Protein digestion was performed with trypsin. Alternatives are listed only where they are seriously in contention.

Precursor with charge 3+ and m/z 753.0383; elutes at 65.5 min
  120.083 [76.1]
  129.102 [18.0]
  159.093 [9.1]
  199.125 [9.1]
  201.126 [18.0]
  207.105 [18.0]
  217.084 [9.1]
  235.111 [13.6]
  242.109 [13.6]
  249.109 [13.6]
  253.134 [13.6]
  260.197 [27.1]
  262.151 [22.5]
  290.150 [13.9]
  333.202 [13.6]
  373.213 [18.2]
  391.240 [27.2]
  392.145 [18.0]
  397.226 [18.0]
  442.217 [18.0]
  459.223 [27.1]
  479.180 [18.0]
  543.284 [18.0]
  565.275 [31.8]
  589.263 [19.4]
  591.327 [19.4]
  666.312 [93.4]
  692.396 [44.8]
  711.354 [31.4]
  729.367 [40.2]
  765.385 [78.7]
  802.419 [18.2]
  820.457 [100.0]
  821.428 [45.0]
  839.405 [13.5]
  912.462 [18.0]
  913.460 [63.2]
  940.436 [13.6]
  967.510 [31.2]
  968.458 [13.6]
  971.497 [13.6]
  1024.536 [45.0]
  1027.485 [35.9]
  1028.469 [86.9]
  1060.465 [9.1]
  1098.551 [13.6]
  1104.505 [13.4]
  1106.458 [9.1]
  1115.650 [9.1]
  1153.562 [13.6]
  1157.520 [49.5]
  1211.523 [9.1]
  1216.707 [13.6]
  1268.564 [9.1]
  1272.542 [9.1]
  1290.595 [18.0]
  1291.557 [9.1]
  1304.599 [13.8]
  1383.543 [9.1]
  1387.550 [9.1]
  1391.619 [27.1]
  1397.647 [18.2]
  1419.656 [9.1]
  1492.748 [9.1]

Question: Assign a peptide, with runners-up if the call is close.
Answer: LSATSTWLEDEGFGATTVMLK
Confidence: 99%

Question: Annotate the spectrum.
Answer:
120.083: immonium F
129.102: y1-H2O
159.093: immonium W
201.126: b2
260.197: y2
373.213: b4
391.240: y3
442.217: b5-H2O
543.284: b6-H2O
591.327: y5
692.396: y6
729.367: b7-H2O
802.419: y8-H2O
820.457: y8
967.510: y9
971.497: b9-H2O
1024.536: y10
1104.505: b10
1153.562: y11
1268.564: y12
1272.542: b12-H2O
1290.595: b12
1397.647: y13
1419.656: b13-H2O
1492.748: y14-H2O

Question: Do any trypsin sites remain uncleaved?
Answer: No, none.

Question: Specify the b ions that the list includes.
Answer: b2, b4, b10 and b12.